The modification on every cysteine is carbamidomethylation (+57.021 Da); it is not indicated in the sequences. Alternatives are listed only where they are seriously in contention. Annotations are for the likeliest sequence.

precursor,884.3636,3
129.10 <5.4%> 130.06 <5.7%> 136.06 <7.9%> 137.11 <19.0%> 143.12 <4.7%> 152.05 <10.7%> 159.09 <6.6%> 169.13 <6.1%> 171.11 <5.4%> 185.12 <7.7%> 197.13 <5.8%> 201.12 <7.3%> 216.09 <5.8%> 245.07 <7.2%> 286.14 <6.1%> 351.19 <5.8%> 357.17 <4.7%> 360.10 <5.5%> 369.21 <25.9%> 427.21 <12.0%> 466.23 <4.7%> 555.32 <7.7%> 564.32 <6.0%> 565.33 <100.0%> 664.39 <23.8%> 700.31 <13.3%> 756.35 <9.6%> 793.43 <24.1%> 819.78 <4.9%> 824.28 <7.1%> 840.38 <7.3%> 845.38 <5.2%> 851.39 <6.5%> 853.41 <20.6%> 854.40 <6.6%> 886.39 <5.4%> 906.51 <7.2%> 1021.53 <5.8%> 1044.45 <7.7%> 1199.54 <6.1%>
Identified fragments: -
Likeliest peptide: unidentified
Observed mass: 2650.069 Da

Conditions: Sampled organism(s): Homo sapiens. Source instrument: Orbitrap Fusion.